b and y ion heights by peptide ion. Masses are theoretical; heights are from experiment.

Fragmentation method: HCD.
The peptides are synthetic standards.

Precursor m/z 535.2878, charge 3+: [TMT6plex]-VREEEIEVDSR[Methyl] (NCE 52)
<peaks>
189.135|31 = y1,
243.174|8 = b2++,
276.167|100 = y2,
307.695|4 = b3++,
329.239|14 = b1,
372.216|11 = b4++,
391.194|6 = y3,
436.737|17 = b5++,
485.340|1 = b2,
490.262|4 = y4,
493.279|2 = b6++,
557.801|4 = b7++,
619.305|4 = y5,
732.389|2 = y6,
743.425|2 = b4,
872.468|4 = b5
</peaks>

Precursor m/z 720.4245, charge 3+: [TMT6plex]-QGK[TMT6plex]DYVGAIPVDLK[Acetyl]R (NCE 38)
<peaks>
175.119|33 = y1,
345.224|4 = y2,
358.229|11 = b1,
385.232|6 = y6++,
386.758|3 = b3++,
415.250|2 = b2,
444.271|100 = b4++,
458.309|61 = y3,
525.803|26 = b5++,
573.336|8 = y4,
575.337|20 = b6++,
603.848|38 = b7++,
639.366|71 = b8++,
672.404|5 = y5,
695.908|35 = b9++,
769.457|43 = y6,
793.969|1 = b11++,
851.482|7 = b12++,
882.541|4 = y7,
887.535|3 = b4,
901.522|5 = y14++,
953.578|3 = y8,
993.077|3 = b14++,
1010.599|15 = y9,
1050.598|1 = b5,
1109.668|3 = y10,
1149.667|1 = b6,
1206.688|2 = b7,
1272.731|8 = y11,
1277.725|4 = b8,
1387.758|1 = y12,
1390.809|2 = b9
</peaks>

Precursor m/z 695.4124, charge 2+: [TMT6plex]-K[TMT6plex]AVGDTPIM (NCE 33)
<peaks>
150.058|2 = y1,
263.142|4 = y2,
360.195|17 = y3,
407.781|2 = b4++,
461.243|3 = y4,
465.295|100 = b5++,
515.818|42 = b6++,
564.345|25 = b7++,
587.428|5 = b1,
620.887|39 = b8++,
658.465|3 = b2,
757.534|3 = b3,
814.555|1 = b4,
929.582|16 = b5,
1030.630|12 = b6
</peaks>

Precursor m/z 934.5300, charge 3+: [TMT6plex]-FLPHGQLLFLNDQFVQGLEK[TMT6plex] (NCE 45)
<peaks>
362.721|42 = b4++,
376.276|34 = y1,
377.239|42 = b1,
391.232|49 = b5++,
455.261|100 = b6++,
490.323|95 = b2,
505.318|16 = y2,
511.803|31 = b7++,
568.345|7 = b8++,
587.375|17 = b3,
618.402|6 = y3,
641.879|1 = b9++,
675.424|19 = y4,
724.434|14 = b4,
781.456|11 = b5,
803.482|7 = y5,
902.551|4 = y6,
909.514|8 = b6,
1022.598|4 = b7,
1049.619|1 = y7,
1135.682|2 = b8
</peaks>

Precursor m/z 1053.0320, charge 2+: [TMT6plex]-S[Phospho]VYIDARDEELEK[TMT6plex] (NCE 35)
<peaks>
376.276|64 = y1,
397.169|3 = b1,
505.318|15 = y2,
609.830|100 = y8++,
618.402|19 = y3,
667.344|7 = y9++,
747.445|13 = y4,
805.417|8 = y11++,
854.951|13 = y12++,
876.488|17 = y5,
991.515|15 = y6,
1114.550|5 = b7,
1218.653|50 = y8,
1333.680|8 = y9
</peaks>

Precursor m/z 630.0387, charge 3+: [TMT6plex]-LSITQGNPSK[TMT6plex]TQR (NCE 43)
<peaks>
175.119|53 = y1,
303.178|12 = y2,
343.254|52 = b1,
381.245|3 = y4++,
404.225|13 = y3,
430.286|100 = b2,
473.288|33 = y6++,
543.370|63 = b3,
558.820|6 = y8++,
622.849|7 = y9++,
644.418|35 = b4,
673.373|16 = y10++,
729.915|5 = y11++,
742.945|3 = b10++,
761.483|4 = y4,
772.477|17 = b5,
773.431|19 = y12++,
829.498|24 = b6,
848.515|11 = y5,
943.541|19 = b7,
945.568|29 = y6,
1059.611|4 = y7,
1116.632|14 = y8,
1127.626|2 = b9,
1244.691|5 = y9,
1345.739|9 = y10,
1545.855|3 = y12
</peaks>